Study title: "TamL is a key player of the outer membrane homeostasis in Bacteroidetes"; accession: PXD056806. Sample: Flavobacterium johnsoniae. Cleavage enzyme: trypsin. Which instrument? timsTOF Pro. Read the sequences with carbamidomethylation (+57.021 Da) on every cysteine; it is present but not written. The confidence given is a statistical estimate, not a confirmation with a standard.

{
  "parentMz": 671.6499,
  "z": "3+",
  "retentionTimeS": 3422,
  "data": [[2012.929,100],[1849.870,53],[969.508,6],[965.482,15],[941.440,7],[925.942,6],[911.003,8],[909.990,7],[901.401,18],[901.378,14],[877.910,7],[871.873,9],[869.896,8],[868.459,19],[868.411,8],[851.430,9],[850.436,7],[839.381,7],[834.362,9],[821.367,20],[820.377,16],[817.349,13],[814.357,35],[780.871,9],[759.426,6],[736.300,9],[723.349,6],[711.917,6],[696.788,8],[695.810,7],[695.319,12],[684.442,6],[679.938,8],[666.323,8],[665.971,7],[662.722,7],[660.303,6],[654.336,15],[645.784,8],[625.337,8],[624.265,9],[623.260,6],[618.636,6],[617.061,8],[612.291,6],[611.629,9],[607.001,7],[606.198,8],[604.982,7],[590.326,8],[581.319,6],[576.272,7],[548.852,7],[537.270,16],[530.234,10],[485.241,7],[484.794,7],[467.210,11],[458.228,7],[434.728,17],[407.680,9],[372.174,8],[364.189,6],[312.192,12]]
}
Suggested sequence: YPIYSVQNFSCNDIHR (0.99)
Bond coverage: 10 of 15; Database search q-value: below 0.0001; From protein: AraC-type DNA-binding protein (SAMN05444388_101177, A0A1M5FZW4); Protein positions: 4-19; Taxon: Flavobacterium johnsoniae; Residues whose order the peaks leave open: P2-I3, N12-R16
Peak assignments: precursor at 2012.93, y15 at 1849.87, y6 at 814.36, y7 at 901.40, b4 at 537.27, y13++ at 820.38, b8 at 965.48, y5 at 654.34, y11++ at 695.32, y6++ at 407.68, b7 at 851.43, y10++ at 645.78, y14-NH3++ at 868.41, precursor-NH3+++ at 665.97, internal-IYS at 364.19